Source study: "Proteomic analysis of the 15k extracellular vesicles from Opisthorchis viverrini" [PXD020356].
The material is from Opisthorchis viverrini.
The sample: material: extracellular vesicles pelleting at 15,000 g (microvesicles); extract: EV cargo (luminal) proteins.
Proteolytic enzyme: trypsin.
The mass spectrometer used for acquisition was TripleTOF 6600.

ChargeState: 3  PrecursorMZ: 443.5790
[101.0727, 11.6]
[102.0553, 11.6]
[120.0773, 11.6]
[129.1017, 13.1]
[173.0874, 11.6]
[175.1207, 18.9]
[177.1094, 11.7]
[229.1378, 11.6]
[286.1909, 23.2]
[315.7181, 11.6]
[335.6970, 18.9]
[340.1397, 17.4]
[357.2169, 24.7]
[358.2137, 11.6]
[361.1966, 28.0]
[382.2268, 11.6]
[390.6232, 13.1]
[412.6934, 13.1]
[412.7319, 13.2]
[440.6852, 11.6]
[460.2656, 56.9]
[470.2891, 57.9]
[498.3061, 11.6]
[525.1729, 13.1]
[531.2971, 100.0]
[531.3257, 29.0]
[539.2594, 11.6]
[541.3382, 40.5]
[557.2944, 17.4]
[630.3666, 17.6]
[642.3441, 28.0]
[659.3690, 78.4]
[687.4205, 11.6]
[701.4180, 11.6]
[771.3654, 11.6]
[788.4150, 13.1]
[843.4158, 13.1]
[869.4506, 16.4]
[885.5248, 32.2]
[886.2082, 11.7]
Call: TALAIAEQAVWR - 0.99
Modifications: none; Theoretical neutral mass: 1327.7248 Da; Bonds covered: 8 of 11; Order taken from the database: T1-A4
What each peak is:
[101.0727, 11.6] = imm. Q
[102.0553, 11.6] = imm. E
[120.0773, 11.6] = unassigned
[129.1017, 13.1] = unassigned
[173.0874, 11.6] = unassigned
[175.1207, 18.9] = y1
[177.1094, 11.7] = unassigned
[229.1378, 11.6] = unassigned
[286.1909, 23.2] = unassigned
[315.7181, 11.6] = unassigned
[335.6970, 18.9] = unassigned
[340.1397, 17.4] = unassigned
[357.2169, 24.7] = b4
[358.2137, 11.6] = unassigned
[361.1966, 28.0] = y2
[382.2268, 11.6] = unassigned
[390.6232, 13.1] = unassigned
[412.6934, 13.1] = unassigned
[412.7319, 13.2] = unassigned
[440.6852, 11.6] = unassigned
[460.2656, 56.9] = y3
[470.2891, 57.9] = b5
[498.3061, 11.6] = unassigned
[525.1729, 13.1] = unassigned
[531.2971, 100.0] = y4
[531.3257, 29.0] = unassigned
[539.2594, 11.6] = unassigned
[541.3382, 40.5] = b6
[557.2944, 17.4] = unassigned
[630.3666, 17.6] = unassigned
[642.3441, 28.0] = y5-NH3
[659.3690, 78.4] = y5
[687.4205, 11.6] = unassigned
[701.4180, 11.6] = unassigned
[771.3654, 11.6] = y6-NH3
[788.4150, 13.1] = y6
[843.4158, 13.1] = unassigned
[869.4506, 16.4] = unassigned
[885.5248, 32.2] = unassigned
[886.2082, 11.7] = unassigned